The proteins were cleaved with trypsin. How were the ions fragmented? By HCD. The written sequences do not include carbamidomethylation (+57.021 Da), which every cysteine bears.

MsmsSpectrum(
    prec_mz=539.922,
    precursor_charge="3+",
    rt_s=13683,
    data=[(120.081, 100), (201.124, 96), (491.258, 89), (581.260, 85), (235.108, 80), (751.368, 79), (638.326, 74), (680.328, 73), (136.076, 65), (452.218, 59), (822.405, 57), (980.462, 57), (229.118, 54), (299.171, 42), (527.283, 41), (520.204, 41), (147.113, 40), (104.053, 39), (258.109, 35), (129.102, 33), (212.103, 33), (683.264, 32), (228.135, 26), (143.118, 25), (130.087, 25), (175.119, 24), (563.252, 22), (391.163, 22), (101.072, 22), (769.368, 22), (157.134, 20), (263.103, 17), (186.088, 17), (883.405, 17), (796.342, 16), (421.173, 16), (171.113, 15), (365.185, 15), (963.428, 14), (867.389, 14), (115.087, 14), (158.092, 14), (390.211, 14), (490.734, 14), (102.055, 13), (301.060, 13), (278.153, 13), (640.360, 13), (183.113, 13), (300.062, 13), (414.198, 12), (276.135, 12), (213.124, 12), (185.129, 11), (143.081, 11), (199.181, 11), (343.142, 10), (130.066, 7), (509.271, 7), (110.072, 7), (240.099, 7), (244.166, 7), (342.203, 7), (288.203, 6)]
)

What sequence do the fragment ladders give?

A precursor at m/z 539.922 with charge 3+ means a neutral mass of 1616.744 Da.

y series, C-terminal end first, starting from the mass of water plus a proton (19.018):
y1 147.113: +128.095 = K
y2 278.153: +131.040 = M
y3 365.185: +87.032 = S
y4 452.218: +87.033 = S
y5 581.260: +129.042 = E
y6 680.328: +99.068 = V
y7 751.368: +71.040 = A
y8 822.405: +71.037 = A
Step from the last y ion to MH+: 795.35 = a gap of unknown composition

With a proton (1.007) as the starting point, the b ladder from the N-terminus reads:
b2 263.103: +262.096 = a gap (could be D + F, or M + M, in either order)
b3 391.163: +128.060 = Q
b4 520.204: +129.041 = E
b5 683.264: +163.060 = Y
b7 867.389: +184.125 = a gap (could be A + L/I, in either order)

Given the precursor mass, the b ion at 683.264 and the y ion at 822.405 break bonds that are 113.09 apart: L/I

That gives {262.096}QEYLAAVESSMK; these steps do not settle the rest. L = Leu or Ile.

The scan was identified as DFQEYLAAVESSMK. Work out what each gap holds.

Gap 262.096 -> DF (262.095)
Calculated mass 1616.739 Da; observed 1616.744 Da.

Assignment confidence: 99%
Annotation:
147.113  y1
278.153  y2
365.185  y3
452.218  y4
581.260  y5
680.328  y6
751.368  y7
822.405  y8
263.103  b2
391.163  b3
520.204  b4
683.264  b5
867.389  b7
129.102  y1-H2O
130.087  y1-NH3
563.252  y5-H2O
235.108  a2
115.087  int. AA-CO
143.081  int. AA
143.118  int. AV-CO
157.134  int. LA-CO
171.113  int. AV
185.129  int. LA
201.124  int. VE-CO
229.118  int. VE
240.099  int. QE-H2O
258.109  int. QE
276.135  int. FQ
421.173  int. QEY
101.072  immonium Q
102.055  immonium E
104.053  immonium M
120.081  immonium F
136.076  immonium Y